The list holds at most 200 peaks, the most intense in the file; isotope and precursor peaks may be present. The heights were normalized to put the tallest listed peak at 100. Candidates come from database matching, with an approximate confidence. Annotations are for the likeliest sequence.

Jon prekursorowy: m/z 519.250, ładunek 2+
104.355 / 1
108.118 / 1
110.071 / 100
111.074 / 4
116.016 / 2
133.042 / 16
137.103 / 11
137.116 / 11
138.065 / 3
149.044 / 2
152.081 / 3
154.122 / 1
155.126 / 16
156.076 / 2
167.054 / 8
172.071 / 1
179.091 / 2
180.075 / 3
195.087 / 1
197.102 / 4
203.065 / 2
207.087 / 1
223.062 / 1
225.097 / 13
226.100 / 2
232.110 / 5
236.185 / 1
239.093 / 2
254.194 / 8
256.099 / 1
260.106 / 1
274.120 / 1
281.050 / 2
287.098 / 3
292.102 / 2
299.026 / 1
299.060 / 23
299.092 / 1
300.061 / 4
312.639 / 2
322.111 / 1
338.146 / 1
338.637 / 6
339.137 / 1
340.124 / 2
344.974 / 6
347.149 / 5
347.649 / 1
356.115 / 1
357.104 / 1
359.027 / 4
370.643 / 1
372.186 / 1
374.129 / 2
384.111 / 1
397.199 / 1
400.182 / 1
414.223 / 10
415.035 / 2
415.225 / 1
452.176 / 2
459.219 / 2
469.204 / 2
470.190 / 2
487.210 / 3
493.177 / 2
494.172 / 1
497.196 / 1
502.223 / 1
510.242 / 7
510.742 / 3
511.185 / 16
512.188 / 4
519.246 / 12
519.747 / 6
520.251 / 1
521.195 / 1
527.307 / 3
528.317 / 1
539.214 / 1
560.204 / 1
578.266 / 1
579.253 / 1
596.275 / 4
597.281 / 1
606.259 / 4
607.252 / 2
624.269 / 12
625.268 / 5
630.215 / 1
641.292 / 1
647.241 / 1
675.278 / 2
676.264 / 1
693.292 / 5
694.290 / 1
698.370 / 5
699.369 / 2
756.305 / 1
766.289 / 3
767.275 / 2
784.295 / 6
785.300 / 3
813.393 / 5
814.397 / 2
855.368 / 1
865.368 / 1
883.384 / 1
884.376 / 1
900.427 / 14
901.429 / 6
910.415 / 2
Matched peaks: 155.126 y1; 254.194 y2; 414.223 y3; 527.307 y4; 698.370 y6; 813.393 y7; 900.427 y8; 225.097 b2; 340.124 b3; 511.185 b5; 256.099 b5++; 624.269 b6; 312.639 b6++; 784.295 b7; 137.116 y1-H2O; 236.185 y2-H2O; 397.199 y3-NH3; 207.087 b2-H2O; 322.111 b3-H2O; 493.177 b5-H2O; 606.259 b6-H2O; 766.289 b7-H2O; 767.275 b7-NH3; 197.102 a2; 596.275 a6; 756.305 a7; 510.242 parent-H2O++; 519.246 parent++; 172.071 int(GN); 203.065 int(SD); 232.110 int(C(cam)V-CO); 260.106 int(C(cam)V); 274.120 int(LC(cam)); 287.098 int(DGN); 374.129 int(SDGN); 400.182 int(DGNL); 110.071 imm(H); 133.042 imm(C(cam)); 111.074 imm(H) M+1; 226.100 b2 M+1; 415.225 y3 M+1; 510.742 parent-H2O++ M+1; 512.188 b5 M+1; 519.747 parent++ M+1; 520.251 parent++ M+2; 597.281 a6 M+1; 625.268 b6 M+1; 699.369 y6 M+1; 785.300 b7 M+1; 814.397 y7 M+1; 901.429 y8 M+1
Ranked matches:
#1 HSDGNLC(cam)VK(+8) - almost certain
Calculated monoisotopic mass: 1036.4851 Da; Matched intensity: 71%; Bonds covered: 7 of 8; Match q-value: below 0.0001; From protein: Signal recognition particle 9 kDa protein (SRP9, P49458); Precursor neutral mass: 1036.485 Da; Order taken from the database: G4-N5

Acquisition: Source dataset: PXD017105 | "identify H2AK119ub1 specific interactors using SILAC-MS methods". The analysed material came from Homo sapiens. The proteins were cleaved with trypsin. Spectra from Q Exactive, fragmentation method HCD.